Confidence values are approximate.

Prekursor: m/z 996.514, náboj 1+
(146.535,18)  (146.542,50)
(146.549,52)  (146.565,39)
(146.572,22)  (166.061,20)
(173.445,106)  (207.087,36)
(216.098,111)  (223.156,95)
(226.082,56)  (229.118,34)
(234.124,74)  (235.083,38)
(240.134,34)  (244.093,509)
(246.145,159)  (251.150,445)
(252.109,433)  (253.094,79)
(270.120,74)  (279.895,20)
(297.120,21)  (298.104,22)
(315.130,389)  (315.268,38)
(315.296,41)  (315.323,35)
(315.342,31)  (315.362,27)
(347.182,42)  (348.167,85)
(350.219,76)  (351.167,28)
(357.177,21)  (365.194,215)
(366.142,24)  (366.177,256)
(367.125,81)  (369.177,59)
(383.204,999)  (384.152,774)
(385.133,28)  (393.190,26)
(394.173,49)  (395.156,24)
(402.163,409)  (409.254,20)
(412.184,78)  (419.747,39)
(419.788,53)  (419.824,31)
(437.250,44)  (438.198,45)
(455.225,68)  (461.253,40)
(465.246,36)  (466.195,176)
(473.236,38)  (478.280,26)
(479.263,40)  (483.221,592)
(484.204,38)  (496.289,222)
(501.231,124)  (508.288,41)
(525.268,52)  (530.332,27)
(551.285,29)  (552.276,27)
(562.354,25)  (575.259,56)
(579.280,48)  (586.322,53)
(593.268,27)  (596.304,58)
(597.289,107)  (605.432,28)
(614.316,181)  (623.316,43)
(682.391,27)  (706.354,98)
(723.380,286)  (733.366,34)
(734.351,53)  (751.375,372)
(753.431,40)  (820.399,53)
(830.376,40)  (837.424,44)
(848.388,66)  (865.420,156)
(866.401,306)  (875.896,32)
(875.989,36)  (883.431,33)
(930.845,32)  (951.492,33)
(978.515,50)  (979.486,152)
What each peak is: 246.145 is y2+ +NL, 383.204 is y3+ +H, 496.289 is y4+ +L, 682.391 is y6+ +SV, 753.431 is y7+ +A, 244.093 is b2+ +NE, 315.130 is b3+ +A, 402.163 is b4+ +S, 501.231 is b5+ +V, 614.316 is b6+ +L, 751.375 is b7+ +H, 865.420 is b8+ +N, 365.194 is y3-H2O+, 478.280 is y4-H2O+, 479.263 is y4-NH3+, 384.152 is b4-H2O+, 385.133 is b4-NH3+, 483.221 is b5-H2O+, 484.204 is b5-NH3+, 596.304 is b6-H2O+, 597.289 is b6-NH3+, 733.366 is b7-H2O+, 734.351 is b7-NH3+, 848.388 is b8-NH3+, 216.098 is a2+, 473.236 is a5+, 586.322 is a6+, 723.380 is a7+, 837.424 is a8+, 979.486 is parent-NH3+, 223.156 is int. LH-CO, 251.150 is int. LH, 252.109 is int. HN, 350.219 is int. VLH, 437.250 is int. SVLH
Candidate sequences:
1. NEASVLHNL	99%
Calculated mass: 995.5036 Da | Bonds covered: 7 of 8 | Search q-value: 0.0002 | Order not shown by the fragments: N1-E2

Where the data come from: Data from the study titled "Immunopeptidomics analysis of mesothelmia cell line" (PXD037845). Material from Homo sapiens was analysed. Prep note: protease digestion skipped. Analysis was carried out on Orbitrap Fusion.